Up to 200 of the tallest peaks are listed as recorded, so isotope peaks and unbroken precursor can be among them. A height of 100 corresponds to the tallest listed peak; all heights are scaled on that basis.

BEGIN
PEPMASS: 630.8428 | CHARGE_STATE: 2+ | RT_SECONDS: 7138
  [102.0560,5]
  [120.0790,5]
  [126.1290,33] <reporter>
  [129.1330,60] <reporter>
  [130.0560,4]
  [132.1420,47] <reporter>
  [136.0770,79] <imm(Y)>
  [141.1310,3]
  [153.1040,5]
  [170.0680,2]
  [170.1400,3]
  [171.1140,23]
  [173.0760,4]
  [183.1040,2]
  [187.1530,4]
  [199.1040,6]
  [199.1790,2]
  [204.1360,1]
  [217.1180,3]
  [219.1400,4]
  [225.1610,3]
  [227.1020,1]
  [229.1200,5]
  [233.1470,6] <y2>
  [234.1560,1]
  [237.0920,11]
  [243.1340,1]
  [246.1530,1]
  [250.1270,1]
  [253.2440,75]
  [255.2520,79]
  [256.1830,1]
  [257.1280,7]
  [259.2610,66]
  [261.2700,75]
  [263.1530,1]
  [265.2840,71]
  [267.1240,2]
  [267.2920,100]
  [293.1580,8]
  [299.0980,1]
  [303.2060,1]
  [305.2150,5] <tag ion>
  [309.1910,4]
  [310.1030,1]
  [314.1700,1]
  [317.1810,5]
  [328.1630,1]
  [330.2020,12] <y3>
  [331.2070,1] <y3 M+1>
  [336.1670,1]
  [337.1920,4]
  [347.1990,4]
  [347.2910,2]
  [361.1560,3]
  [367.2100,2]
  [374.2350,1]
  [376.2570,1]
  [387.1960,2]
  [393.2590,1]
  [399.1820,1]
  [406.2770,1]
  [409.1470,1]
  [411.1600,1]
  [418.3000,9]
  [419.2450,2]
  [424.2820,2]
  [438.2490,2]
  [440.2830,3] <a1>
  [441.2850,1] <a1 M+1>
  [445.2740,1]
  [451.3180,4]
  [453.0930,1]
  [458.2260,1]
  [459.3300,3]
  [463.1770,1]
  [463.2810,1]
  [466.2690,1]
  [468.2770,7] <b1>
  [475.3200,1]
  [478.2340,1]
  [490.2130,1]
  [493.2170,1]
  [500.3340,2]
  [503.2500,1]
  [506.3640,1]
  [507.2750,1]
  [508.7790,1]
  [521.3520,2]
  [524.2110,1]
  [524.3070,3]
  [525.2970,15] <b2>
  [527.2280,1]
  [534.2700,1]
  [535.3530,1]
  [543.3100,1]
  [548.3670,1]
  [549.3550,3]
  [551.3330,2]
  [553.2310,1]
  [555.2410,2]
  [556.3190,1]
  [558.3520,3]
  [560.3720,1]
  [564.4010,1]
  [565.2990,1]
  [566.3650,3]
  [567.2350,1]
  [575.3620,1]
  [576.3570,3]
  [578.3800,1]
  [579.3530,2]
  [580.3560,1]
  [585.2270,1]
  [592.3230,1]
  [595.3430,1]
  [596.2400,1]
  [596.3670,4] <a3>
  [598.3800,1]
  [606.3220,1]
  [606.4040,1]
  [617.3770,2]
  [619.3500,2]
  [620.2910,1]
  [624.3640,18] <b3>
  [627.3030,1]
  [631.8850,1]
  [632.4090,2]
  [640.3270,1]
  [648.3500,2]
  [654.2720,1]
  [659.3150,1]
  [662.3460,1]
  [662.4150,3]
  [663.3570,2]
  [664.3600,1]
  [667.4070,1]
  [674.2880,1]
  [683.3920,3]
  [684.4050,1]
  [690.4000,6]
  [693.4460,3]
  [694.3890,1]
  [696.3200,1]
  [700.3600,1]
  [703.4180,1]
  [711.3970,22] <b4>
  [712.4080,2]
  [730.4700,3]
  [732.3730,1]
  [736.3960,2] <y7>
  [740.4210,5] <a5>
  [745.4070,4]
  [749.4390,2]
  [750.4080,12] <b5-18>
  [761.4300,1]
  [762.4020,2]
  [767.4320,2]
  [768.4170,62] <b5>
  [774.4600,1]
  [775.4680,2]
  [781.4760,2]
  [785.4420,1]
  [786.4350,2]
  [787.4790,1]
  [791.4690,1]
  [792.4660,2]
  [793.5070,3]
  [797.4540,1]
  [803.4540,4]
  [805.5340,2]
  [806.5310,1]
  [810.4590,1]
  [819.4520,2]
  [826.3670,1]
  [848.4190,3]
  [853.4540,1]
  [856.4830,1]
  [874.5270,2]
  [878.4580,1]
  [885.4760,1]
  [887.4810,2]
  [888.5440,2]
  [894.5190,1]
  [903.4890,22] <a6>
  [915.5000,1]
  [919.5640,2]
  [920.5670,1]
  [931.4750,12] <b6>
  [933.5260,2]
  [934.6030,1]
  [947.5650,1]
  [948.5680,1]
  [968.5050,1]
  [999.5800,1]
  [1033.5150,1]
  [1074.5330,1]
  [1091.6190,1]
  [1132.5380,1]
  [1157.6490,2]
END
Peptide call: (tmtpro)-YGVSGYPTL
Chance of being right: 0.99
Alternative assignments: none
Molecular formula: C53[13C]7H90N10[15N]2O17 | Theoretical neutral mass: 1259.6722 Da | Error: -0.9 ppm | Explained intensity: 35% | Bonds covered: 7 of 8 | Neutral mass: 1259.671 Da | Peptide ends: one end was not made by the enzyme

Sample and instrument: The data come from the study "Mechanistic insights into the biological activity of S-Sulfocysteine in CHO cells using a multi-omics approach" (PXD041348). Organism of origin: Cricetulus griseus. Conditions of this sample: run type: fraction series; strain: CHO-K1 GS; material: cells; extract: tryptic peptides, high pH reversed-phase fraction; fraction: fraction 2. Protease used: trypsin. The instrument used was timsTOF Pro.